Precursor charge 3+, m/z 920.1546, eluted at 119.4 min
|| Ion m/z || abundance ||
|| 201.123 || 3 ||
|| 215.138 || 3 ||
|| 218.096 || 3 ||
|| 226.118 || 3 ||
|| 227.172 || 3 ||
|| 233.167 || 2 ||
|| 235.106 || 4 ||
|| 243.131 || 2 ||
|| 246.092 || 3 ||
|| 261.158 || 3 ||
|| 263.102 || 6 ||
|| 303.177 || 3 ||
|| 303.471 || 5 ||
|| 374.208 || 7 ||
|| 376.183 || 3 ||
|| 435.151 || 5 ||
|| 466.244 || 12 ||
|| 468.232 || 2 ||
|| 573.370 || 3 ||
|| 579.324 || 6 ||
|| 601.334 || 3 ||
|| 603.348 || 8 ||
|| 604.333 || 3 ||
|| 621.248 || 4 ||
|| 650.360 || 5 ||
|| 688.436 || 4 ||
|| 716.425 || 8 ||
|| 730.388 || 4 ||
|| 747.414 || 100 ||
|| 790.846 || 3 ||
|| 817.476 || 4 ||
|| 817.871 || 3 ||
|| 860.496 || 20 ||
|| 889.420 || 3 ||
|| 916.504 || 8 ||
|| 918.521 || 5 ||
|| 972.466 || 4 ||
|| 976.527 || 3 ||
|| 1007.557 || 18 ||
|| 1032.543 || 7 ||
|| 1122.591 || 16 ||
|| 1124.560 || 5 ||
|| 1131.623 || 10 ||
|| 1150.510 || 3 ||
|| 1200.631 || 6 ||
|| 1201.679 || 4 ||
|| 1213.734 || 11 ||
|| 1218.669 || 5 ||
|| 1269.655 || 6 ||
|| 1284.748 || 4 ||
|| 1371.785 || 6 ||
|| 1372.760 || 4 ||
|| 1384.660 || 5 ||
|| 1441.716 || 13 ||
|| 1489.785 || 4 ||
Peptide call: KVDFLLTTGGVSVGDFDFLPAIYQR (almost certain, 99%)
Bond coverage: 16 of 24
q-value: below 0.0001
Protein match: Molybdopterin molybdenumtransferase (BATR1942_04905, A0ABM5LW08)
Protein positions: 251-275
Precursor neutral mass: 2757.442 Da
Order not fixed by the main ion series: K1-L5, G9-V11, G14-D15, Q24-R25
Marked peaks: 747.41 is y6 | 860.50 is y7 | 1007.56 is y8 | 1122.59 is y9 | 1441.72 is y12 | 466.24 is y3 | 1131.62 is b11 | 603.35 is b5 | 716.43 is b6 | 374.21 is y6 2+ | 1269.66 is y10 | 263.10 is int(DF) | 579.32 is y4 | 1218.67 is b12 | 435.15 is int(GDFD) | 918.52 is b8 | 650.36 is y5 | 235.11 is int(DF-CO) | 730.39 is y6-NH3 | 1489.79 is b15 | 817.48 is b7 | 688.44 is a6 | 376.18 is int(DFL) | 303.18 is y2 | 261.16 is int(FL) | 601.33 is b12-NH3 2+ | 215.14 is int(LT)

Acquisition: The material is from Bacillus atrophaeus ATCC 9372. The sample: strain: ATCC 9372; material: spores; extract: SDS-PAGE single band, trypsin digest. Proteins were proteolysed with trypsin. The spectra were recorded on Q Exactive HF.